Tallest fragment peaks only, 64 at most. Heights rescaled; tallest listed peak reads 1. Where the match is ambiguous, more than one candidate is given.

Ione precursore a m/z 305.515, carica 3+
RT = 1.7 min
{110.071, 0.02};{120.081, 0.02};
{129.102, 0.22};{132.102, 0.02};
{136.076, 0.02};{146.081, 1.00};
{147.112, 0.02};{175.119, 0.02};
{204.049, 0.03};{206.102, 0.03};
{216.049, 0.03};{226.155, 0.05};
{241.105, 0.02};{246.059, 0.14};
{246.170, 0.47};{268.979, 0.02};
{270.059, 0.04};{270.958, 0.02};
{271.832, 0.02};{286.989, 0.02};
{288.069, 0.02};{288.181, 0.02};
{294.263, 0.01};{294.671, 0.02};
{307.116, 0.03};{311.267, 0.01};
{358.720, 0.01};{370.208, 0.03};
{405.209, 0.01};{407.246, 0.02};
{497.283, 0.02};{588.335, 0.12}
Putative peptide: TPKPGSKSL
Match confidence: probable
Calculated mass: 913.5233 Da | Intensity explained: 8% | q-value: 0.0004 | Protein match: Regulating synaptic membrane exocytosis protein 3 (RIMS3, Q9UJD0) | Organism: Homo sapiens | Stretches of unproven order: P4-S8
Peaks accounted for:
ion	m/z
y1+ +L	132.102
y6+	588.335
y6++	294.671
y7++ +K	358.720
y8++ +P	407.246
y8+++	271.832

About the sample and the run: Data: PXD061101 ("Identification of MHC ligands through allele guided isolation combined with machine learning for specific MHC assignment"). Biological source: Homo sapiens. Conditions of this sample: strain: LP-1; material: cell line MHC class I immunopeptides; extract: 50% acetonitrile C18 elution. No protease was used to prepare these peptides. Recorded with HCD fragmentation (instrument: Q Exactive).